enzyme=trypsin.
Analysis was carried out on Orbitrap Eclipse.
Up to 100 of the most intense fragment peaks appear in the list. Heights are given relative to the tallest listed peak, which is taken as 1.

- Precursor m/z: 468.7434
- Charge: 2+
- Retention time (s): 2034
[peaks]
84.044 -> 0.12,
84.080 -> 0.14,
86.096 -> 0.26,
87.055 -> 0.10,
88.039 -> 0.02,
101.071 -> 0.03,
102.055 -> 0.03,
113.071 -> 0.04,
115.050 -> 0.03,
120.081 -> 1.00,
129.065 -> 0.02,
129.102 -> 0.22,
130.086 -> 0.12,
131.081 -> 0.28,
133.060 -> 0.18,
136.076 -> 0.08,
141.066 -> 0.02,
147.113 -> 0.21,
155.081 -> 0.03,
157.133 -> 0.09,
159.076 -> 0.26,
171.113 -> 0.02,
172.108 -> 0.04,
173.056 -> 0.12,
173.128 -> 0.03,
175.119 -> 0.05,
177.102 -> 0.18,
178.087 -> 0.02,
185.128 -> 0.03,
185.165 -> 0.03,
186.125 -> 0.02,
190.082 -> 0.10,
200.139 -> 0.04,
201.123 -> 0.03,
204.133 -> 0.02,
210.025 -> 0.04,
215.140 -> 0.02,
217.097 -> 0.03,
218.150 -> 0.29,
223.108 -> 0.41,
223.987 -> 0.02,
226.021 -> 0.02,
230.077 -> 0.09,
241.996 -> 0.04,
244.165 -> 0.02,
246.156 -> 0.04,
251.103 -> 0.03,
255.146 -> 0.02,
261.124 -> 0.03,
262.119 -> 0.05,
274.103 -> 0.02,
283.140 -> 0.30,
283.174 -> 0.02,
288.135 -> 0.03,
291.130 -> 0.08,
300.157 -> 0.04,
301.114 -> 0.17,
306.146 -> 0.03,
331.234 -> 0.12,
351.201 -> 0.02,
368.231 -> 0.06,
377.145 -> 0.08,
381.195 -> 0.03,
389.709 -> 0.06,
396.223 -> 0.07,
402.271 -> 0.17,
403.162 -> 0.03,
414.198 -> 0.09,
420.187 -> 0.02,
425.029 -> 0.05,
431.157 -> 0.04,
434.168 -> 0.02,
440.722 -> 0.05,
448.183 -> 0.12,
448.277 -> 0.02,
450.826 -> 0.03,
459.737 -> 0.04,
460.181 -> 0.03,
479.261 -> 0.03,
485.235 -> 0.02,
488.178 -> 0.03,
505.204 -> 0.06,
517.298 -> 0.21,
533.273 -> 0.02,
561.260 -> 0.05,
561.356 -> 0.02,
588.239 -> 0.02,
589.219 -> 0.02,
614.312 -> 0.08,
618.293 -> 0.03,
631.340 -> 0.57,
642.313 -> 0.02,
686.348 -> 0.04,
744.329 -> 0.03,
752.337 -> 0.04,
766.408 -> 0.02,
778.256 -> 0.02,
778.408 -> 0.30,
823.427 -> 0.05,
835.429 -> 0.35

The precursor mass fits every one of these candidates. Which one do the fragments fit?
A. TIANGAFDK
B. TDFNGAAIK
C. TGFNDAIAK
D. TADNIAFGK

Option: C; peptide: TGFNDAIAK. b and y ions matched in the spectrum: 3 for A, 4 for B, 12 for C and 4 for D.

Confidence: firm
Marked peaks: immonium K-NH3 at 84.080, immonium L/I at 86.096, immonium N at 87.055, immonium D at 88.039, immonium F at 120.081, y1-H2O at 129.102, y1-NH3 at 130.086, a2 at 131.081, b2-H2O at 141.066, y1 at 147.113, internal-AI-CO at 157.133, b2 at 159.076, internal-AI at 185.128, y2-H2O at 200.139, y2-NH3 at 201.123, y2 at 218.150, internal-ND at 230.077, internal-FN at 262.119, b3-H2O at 288.135, internal-DAI at 300.157, internal-NDA at 301.114, b3 at 306.146, y3 at 331.234, internal-FND at 377.145, y7-NH3++ at 381.195, y7++ at 389.709, y4 at 402.271, b4-NH3 at 403.162, internal-NDAI at 414.198, b4 at 420.187, internal-GFND at 434.168, internal-FNDA at 448.183, parent-H2O++ at 459.737, y5 at 517.298, b6-H2O at 588.239, b6-NH3 at 589.219, y6-NH3 at 614.312, y6 at 631.340, y7 at 778.408, y8 at 835.429